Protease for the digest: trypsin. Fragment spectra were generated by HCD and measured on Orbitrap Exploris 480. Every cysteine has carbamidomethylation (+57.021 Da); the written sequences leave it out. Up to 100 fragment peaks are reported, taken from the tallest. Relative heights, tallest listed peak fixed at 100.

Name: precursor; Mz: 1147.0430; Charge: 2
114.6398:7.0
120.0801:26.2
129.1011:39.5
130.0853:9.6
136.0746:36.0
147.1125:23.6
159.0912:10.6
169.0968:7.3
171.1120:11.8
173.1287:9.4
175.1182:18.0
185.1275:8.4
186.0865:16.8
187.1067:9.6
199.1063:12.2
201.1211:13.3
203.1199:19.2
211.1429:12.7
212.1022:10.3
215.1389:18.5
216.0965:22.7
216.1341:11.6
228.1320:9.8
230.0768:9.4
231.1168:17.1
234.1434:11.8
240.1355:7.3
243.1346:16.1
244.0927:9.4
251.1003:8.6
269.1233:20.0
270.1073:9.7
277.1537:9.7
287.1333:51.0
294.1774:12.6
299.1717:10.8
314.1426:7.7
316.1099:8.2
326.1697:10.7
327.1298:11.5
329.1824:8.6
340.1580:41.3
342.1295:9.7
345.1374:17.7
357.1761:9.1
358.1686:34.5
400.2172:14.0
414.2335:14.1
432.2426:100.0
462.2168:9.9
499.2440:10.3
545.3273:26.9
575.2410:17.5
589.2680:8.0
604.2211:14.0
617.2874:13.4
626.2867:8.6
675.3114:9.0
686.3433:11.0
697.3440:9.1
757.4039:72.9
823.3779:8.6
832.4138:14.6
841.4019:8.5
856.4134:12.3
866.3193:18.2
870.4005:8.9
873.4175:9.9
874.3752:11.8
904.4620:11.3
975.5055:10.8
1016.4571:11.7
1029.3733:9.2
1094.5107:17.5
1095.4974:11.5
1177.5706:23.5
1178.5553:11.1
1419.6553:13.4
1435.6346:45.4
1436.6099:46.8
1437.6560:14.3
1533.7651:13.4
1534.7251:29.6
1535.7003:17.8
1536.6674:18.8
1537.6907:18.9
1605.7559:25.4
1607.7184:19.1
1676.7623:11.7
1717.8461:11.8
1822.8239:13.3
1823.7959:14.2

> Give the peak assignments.
147.1125 (y1); 234.1434 (y2); 432.2426 (y4); 545.3273 (y5); 757.4039 (y7); 904.4620 (y8); 975.5055 (y9); 1177.5706 (y11); 1534.7251 (y14); 1605.7559 (y15); 231.1168 (b2); 575.2410 (b6); 874.3752 (b9); 1536.6674 (b15); 129.1011 (y1-H2O); 130.0853 (y1-NH3); 216.1341 (y2-H2O); 414.2335 (y4-H2O); 203.1199 (a2); 216.0965 (int(TGG)); 244.0927 (int(GGE)); 316.1099 (int(ADE)); 326.1697 (int(PDI)); 345.1374 (int(TGGE)); 357.1761 (int(GGEI)); 120.0801 (imm F)

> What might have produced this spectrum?
MVTGGEIADELSDAFPDIPTSK - secure

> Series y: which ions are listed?
y1, y2, y4, y5, y7, y8, y9, y11, y14 and y15.